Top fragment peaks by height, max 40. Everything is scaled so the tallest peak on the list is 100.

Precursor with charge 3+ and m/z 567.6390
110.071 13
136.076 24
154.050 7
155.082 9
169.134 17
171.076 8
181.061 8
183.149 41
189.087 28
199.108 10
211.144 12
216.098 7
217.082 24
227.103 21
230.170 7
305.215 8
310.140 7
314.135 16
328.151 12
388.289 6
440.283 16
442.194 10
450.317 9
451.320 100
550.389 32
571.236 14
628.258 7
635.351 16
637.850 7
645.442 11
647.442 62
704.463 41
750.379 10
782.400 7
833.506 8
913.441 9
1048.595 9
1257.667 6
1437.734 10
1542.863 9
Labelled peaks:
451.320 → y1 +K(tmtpro)
550.389 → y2 +V
647.442 → y3 +P
704.463 → y4 +G
833.506 → y5 +E
1048.595 → y7 +TN
637.850 → y9(2+) +PE
217.082 → b2 +SE
314.135 → b3 +P
1257.667 → y9-17
189.087 → a2
155.082 → internal GP
183.149 → internal PI-28
199.108 → internal EP-28
211.144 → internal PI
216.098 → internal TN
227.103 → internal EP
310.140 → internal PET-18
328.151 → internal PET
442.194 → internal PETN
571.236 → internal PETNE
628.258 → internal PETNEG
305.215 → cleaved tag
Interpretation: SEPIPETNEGPVK(tmtpro)
Est. probability: 99%
PTMs: a TMTpro tag on K13
Calculated monoisotopic mass: 1699.8953 Da
Matched intensity: 72%
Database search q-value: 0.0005
Protein match: Protein disulfide-isomerase A3 (Pdia3, P11598)
Protein positions: 367-379
Species: Rattus norvegicus
Precursor neutral mass: 1699.895 Da

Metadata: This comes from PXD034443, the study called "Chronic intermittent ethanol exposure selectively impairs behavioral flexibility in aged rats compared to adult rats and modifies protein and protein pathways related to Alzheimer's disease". The sample material stems from Rattus norvegicus. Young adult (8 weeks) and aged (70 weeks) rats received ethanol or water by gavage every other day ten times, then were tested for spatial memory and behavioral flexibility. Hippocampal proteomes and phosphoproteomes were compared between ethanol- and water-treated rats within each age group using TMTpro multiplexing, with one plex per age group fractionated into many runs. Experimental condition: material: hippocampus; time: young adult (8 weeks old at start); tmt mix: ethanol gavage and water gavage rats; fraction: 2. Proteins were cut into peptides with trypsin. Source instrument: Q Exactive HF.